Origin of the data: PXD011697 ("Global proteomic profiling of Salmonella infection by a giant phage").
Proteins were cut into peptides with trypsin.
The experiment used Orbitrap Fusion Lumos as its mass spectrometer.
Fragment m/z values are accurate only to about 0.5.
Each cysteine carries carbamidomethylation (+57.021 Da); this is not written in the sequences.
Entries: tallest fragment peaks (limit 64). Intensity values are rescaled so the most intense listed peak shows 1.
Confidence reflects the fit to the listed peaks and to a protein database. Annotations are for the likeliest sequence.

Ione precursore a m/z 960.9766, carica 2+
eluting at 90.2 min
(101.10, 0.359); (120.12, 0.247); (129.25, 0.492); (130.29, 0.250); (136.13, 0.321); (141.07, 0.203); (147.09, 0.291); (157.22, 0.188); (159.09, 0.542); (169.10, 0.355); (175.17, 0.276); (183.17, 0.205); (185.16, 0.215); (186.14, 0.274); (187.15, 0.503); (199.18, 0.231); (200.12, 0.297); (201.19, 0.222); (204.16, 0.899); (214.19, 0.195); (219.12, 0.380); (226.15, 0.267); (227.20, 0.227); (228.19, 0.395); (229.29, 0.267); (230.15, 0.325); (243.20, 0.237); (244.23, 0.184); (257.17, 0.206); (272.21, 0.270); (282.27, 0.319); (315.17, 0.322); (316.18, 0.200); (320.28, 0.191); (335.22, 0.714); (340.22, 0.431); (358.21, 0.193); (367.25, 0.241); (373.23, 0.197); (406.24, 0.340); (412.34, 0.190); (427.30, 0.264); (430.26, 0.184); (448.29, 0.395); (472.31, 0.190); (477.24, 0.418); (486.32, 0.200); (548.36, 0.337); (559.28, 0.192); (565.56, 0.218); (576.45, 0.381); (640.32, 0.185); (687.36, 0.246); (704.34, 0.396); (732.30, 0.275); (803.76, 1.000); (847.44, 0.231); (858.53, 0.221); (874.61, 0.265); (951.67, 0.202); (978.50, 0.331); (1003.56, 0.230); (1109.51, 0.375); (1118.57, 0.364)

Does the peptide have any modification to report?
No, nothing to report.

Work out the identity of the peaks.
147.09,y1
186.14,y2-H2O
204.16,y2
219.12,b2
320.28,b3
335.22,y3
430.26,b4-H2O or y4-H2O
448.29,y4 or b4
548.36,a5
559.28,b5-NH3
576.45,y5
687.36,y6-NH3
704.34,y6
874.61,y8
1003.56,y9
1118.57,y10

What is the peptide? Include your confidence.
FATQQNLDEAVQQLMGK (0.99)

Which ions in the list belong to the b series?
b2 and b3.